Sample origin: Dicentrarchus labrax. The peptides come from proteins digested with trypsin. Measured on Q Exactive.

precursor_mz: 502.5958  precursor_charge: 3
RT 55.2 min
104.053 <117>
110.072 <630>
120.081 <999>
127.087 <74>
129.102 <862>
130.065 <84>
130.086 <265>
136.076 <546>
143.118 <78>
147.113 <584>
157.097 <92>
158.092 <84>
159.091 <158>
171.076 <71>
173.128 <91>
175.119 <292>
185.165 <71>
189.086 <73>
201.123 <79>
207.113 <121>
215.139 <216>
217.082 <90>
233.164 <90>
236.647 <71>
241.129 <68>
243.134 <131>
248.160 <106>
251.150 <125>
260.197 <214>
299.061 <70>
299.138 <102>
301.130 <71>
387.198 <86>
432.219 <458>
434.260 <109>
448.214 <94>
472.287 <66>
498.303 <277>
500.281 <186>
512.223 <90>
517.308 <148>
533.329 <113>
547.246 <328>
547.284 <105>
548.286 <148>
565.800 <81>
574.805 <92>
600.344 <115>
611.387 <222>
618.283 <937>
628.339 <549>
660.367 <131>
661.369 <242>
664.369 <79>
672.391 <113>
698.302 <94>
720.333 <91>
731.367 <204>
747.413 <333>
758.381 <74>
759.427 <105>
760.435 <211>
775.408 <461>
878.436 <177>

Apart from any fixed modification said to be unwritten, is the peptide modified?
The answer is no.

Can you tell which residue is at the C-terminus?
The residue is arginine (R).

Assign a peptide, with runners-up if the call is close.
TRELQFLADQER (prob. 99%)

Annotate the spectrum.
175.119 = y1, 432.219 = y3, 547.246 = y4, 618.283 = y5, 731.367 = y6, 878.436 = y7, 387.198 = b3, 500.281 = b4, 628.339 = b5, 775.408 = b6, 158.092 = y1-17, 301.130 = y5-17^2, 241.129 = b2-17, 758.381 = b6-17, 472.287 = a4, 600.344 = a5, 747.413 = a6, 120.081 = immonium F
Probable co-eluting peptide: RLIDLHSPSEIVK, charge 3, m/z 502.96; its peaks: 147.113 = y1, 498.303 = b4, 611.387 = b5, 672.391 = y6, 759.427 = y7